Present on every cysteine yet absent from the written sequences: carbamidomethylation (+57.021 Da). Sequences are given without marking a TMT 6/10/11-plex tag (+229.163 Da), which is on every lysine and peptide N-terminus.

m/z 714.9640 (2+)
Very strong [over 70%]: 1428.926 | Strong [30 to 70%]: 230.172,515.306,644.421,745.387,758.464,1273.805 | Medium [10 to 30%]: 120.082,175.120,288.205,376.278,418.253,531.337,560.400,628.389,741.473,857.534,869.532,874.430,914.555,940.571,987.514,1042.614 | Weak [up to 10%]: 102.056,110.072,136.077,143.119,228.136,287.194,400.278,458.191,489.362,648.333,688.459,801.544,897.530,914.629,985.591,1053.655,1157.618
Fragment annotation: 376.278 = y1 +K, 489.362 = y2 +I, 560.400 = y3 +A, 688.459 = y4 +Q, 801.544 = y5 +L, 914.629 = y6 +L, 287.194 = b1 +G, 400.278 = b2 +L, 515.306 = b3 +D, 628.389 = b4 +L, 741.473 = b5 +L, 869.532 = b6 +Q, 940.571 = b7 +A, 1053.655 = b8 +I, 1428.926 = precursor, 230.172 = intact tag
Proposed peptides:
1) GLDLLQAIK | 99%
Modified residues: only the fixed ones; Formula: C60[13C]8H119N13[15N]2O17; Precursor mass error: +1.2 ppm; Organism: Cupriavidus necator; Peptide ends: one end was not made by the enzyme

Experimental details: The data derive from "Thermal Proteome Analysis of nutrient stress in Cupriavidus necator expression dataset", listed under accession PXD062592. In terms of species, the sample is from Cupriavidus necator H16. Conditions of this sample: strain: H16; material: cells. For digestion, trypsin was used. Acquisition instrument: Q Exactive. Fragments with a clear isotope pattern were recalculated as singly charged ions.